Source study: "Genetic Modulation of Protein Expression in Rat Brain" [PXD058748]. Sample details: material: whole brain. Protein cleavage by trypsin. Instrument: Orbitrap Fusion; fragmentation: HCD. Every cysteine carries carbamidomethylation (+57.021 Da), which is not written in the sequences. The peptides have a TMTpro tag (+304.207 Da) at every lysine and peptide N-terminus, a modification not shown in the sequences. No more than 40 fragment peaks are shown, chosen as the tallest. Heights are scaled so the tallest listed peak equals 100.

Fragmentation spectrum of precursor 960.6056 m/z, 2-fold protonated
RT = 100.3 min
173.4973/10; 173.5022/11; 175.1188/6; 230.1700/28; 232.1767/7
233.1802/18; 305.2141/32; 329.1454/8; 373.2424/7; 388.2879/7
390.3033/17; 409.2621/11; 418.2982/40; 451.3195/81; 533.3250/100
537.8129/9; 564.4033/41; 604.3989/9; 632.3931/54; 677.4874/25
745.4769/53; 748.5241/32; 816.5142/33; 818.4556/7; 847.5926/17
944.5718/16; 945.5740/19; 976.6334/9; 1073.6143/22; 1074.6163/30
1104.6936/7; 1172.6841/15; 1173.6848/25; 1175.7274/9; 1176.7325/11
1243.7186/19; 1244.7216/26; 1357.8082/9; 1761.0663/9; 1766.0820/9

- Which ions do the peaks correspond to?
  y1 +K 451.3195, y2 +L 564.4033, y3 +L 677.4874, y4 +A 748.5241, y5 +V 847.5926, y6 +E 976.6334, y7 +Q 1104.6936, y8 +A 1175.7274, b1 +L 418.2982, b2 +D 533.3250, b3 +V 632.3931, b4 +L 745.4769, b5 +A 816.5142, b6 +Q 944.5718, b7 +E 1073.6143, b8 +V 1172.6841, b9 +A 1243.7186, a1 390.3033, a3 604.3989, int. AQE 329.1454, cleaved tag 305.2141, b6 M+1 945.5740, y8 M+1 1176.7325, b9 M+1 1244.7216

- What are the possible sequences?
  1. LDVLAQEVALLK (near certain)

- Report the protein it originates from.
  Ribosomal RNA-processing protein 42 (Exosc7, A0ABK0M8G9), residues 290 to 301 (not unique: other genes encoding it, 1).